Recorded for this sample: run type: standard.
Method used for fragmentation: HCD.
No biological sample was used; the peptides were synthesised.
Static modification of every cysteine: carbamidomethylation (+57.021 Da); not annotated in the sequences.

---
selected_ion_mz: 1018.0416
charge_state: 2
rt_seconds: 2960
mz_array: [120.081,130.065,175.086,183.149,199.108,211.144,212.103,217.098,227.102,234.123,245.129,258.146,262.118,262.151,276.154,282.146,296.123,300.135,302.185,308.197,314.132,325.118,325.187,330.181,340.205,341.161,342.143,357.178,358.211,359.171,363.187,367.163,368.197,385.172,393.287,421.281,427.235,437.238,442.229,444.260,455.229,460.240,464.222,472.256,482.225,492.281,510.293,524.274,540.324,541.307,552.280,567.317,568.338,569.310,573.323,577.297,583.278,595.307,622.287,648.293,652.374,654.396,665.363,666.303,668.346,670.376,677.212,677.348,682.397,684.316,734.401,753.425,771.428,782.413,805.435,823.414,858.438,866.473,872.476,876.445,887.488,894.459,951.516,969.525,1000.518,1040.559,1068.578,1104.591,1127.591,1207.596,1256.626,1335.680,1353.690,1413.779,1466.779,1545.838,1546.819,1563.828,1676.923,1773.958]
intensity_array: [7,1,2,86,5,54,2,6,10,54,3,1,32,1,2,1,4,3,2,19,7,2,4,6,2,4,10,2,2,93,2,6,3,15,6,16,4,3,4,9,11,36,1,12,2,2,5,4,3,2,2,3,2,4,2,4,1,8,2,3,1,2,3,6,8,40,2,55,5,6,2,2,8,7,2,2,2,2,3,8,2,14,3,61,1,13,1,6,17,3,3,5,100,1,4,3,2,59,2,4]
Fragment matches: 276.154: y2+, 363.187: y3+, 460.240: y4+, 573.323: y5+, 670.376: y6+, 771.428: y7+, 872.476: y8+, 969.525: y9+, 1040.559: y10+, 1127.591: y11+, 1256.626: y12+, 1353.690: y13+, 677.348: y13++, 1466.779: y14+, 1563.828: y15+, 782.413: y15++, 1676.923: y16+, 1773.958: y17+, 887.488: y17++, 262.118: b2+, 359.171: b3+, 472.256: b4+, 569.310: b5+, 682.397: b6+, 258.146: y2-H2O+, 442.229: y4-H2O+, 652.374: y6-H2O+, 753.425: y7-H2O+, 951.516: y9-H2O+, 1335.680: y13-H2O+, 668.346: y13-H2O++, 1545.838: y15-H2O+, 1546.819: y15-NH3+, 341.161: b3-H2O+, 342.143: b3-NH3+, 455.229: b4-NH3+, 552.280: b5-NH3+, 665.363: b6-NH3+, 234.123: a2+, 444.260: a4+, 654.396: a6+, 183.149: int. PI-CO, 199.108: int. PT, 211.144: int. PI, 227.102: int. PE, 245.129: int. FP, 296.123: int. PES-H2O, 308.197: int. PIP, 314.132: int. PES, 357.178: int. SAPT, 358.211: int. FPI, 385.172: int. PESA, 421.281: int. PIPI, 437.238: int. PIPE, 482.225: int. PESAP, 510.293: int. PTTPL, 524.274: int. PIPES, 595.307: int. PIPESA, 120.081: F immonium
Possible peptides:
#1 NFPIPIPESAPTTPLPSEK | firm, 99%
Modified residues: none; Formula: C94H147N21O29; Precursor error: +0.6 ppm; Explained intensity: 88%; Bond coverage: 16 of 18; Observed mass: 2034.069 Da; Order taken from the database: N1-F2, E18-K19